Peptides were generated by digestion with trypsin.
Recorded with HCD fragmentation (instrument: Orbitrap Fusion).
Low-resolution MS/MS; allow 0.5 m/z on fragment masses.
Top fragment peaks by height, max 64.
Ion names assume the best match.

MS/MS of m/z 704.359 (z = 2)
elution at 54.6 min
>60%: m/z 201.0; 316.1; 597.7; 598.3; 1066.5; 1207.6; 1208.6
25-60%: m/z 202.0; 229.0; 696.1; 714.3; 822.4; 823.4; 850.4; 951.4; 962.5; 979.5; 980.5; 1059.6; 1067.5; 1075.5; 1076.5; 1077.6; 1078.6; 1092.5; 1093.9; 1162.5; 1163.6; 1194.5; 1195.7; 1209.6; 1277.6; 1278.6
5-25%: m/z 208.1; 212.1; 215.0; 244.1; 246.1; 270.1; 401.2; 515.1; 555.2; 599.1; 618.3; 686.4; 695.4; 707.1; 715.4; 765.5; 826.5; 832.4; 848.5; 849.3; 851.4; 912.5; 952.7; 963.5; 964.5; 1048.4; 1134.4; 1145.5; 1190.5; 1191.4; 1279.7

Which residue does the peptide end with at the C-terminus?
Leucine or isoleucine, i.e. L/I.

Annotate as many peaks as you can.
y2 +NL = 246.1, y7 = 850.4, y8 +E = 979.5, y9 +I = 1092.5, y10 +D = 1207.6, b2 +SL = 201.0, b3 +D = 316.1, b6 +IER = 714.3, b8 +PT = 912.5, b9 +Y = 1075.5, b10 +S = 1162.5, y7-H2O = 832.4, y8-NH3 = 962.5, y10-NH3 = 1190.5, b10-NH3 = 1145.5, a4 = 401.2, a6 = 686.4, parent-H2O^2 = 695.4, b6+i = 715.4, y8+i = 980.5, b10+i = 1163.6, y10-NH3+i = 1191.4, y10+i = 1208.6

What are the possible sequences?
- SLDIERPTYSNL - 99%

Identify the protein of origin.
Tubulin alpha-1 chain (TUBA1, P11139), residues 216 to 227 (other genes whose proteins hold it: 1).

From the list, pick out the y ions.
y2, y7, y8, y9 and y10.